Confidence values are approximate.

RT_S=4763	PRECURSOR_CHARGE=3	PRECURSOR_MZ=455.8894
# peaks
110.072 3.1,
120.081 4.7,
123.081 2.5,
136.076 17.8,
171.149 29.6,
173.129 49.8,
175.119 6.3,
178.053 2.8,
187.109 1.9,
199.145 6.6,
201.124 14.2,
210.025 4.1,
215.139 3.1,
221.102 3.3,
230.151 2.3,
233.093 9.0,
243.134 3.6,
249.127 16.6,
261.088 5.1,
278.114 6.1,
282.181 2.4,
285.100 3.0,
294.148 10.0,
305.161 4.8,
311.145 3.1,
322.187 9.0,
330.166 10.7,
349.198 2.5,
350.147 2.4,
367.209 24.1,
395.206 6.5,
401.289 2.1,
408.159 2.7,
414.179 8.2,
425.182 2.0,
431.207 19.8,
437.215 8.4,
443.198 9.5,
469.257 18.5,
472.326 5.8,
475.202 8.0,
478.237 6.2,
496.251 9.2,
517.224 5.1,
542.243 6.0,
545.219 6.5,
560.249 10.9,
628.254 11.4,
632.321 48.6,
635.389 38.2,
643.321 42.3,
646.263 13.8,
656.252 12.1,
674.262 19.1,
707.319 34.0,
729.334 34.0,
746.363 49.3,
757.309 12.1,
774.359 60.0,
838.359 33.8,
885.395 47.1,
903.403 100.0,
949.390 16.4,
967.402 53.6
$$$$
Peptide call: VVSIEMFEHM[Oxidation]K
Match probability: 0.99
Monoisotopic mass: 1364.6468 Da
Precursor mass error: -0.3 ppm
Cleavages seen: 7 of 10
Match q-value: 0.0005
Neutral mass: 1364.646 Da
Fragment annotation: {"y7-CH4SO": 903.403, "y6-CH4SO": 774.359, "y7": 967.402, "y5-CH4SO": 643.321, "y5": 707.319, "y6": 838.359, "a2": 171.149, "y3-CH4SO": 367.209, "y3": 431.207, "y7-H2O": 949.390, "y4": 560.249, "internal SIE": 330.166, "y2": 294.148, "y4-CH4SO": 496.251, "y3-NH3": 414.179, "y7-H2O^2": 475.202, "b2": 199.145, "internal MFEH": 545.219, "y4-H2O": 542.243, "immonium F": 120.081, "immonium H": 110.072, "internal EMF": 408.159, "y2-CH4SO": 230.151}

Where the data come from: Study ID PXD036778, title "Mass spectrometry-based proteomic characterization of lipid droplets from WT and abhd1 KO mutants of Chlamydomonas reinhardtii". Species of origin: Chlamydomonas reinhardtii. Conditions of this sample: material: isolated lipid droplets; treatment: nitrogen starvation; genotype: wild type. Proteins were cut into peptides with trypsin. The instrument used was Q Exactive HF.